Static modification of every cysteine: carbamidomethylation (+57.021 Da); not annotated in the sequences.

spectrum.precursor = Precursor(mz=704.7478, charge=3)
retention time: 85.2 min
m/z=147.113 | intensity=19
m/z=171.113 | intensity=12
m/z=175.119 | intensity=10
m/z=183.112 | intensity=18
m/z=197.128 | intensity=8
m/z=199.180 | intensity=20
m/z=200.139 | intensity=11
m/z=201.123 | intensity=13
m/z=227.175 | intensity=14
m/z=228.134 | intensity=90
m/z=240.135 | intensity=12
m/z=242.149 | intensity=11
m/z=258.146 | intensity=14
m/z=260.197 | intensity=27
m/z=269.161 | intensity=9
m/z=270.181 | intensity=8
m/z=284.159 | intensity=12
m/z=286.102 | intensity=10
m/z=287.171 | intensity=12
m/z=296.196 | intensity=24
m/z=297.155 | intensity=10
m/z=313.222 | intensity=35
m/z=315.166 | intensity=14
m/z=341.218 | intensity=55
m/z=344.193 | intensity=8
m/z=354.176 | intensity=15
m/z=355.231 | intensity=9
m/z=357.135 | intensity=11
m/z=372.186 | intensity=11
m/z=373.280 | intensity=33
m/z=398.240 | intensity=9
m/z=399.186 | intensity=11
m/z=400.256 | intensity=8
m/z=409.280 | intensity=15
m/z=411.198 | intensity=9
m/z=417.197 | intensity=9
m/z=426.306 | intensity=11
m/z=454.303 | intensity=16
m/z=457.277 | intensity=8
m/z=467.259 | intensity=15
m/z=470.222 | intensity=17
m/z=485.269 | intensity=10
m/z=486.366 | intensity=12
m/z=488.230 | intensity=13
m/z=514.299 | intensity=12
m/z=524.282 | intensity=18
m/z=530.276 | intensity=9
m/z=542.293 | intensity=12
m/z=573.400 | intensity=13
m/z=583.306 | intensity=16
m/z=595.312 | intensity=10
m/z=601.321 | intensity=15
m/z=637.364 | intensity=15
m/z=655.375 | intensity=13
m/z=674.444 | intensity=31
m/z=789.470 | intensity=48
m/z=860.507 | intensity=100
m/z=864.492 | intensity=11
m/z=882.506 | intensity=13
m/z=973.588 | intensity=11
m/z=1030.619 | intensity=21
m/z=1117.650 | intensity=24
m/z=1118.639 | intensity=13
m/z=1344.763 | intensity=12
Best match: AGVLIGSGIGGLSGIADTSILLK
Reliability: firm, 99%
PTMs: none; Chemical formula: C94H166N24O30; Calculated monoisotopic mass: 2111.2202 Da; Precursor mass error: +0.7 ppm; Explained intensity: 67%; Bond coverage: 17 of 22; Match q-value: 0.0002; Neutral mass: 2111.222 Da
Labelled peaks: y1+ at 147.11, internal IG at 171.11, internal LS-H2O at 183.11, internal LI-CO at 199.18, a3+ at 200.14, internal LS at 201.12, internal LI at 227.18, b3+ at 228.13, internal IGS-H2O at 240.14, internal GIA at 242.15, internal IGS at 258.15, y2+ at 260.20, internal GVL at 270.18, a4+ at 313.22, internal IGSG at 315.17, b4+ at 341.22, y3+ at 373.28, internal DTSI at 417.20, a5+ at 426.31, b5+ at 454.30, y4+ at 486.37, y5+ at 573.40, b8-H2O+ at 637.36, b8+ at 655.38, y6+ at 674.44, y7+ at 789.47, y8+ at 860.51, b11-H2O+ at 864.49, b11+ at 882.51, y9+ at 973.59, y10+ at 1030.62, y11+ at 1117.65, y14+ at 1344.76

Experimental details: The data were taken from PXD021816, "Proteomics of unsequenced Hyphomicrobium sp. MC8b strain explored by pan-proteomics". The sample comes from Hyphomicrobium sp. MC8b. Recorded for this sample: strain: MC8b; material: cells; medium: mineral minimal medium; time: exponential phase; genome: PRJEB40967. Proteins were cut into peptides with trypsin. Instrument of acquisition: Q Exactive HF.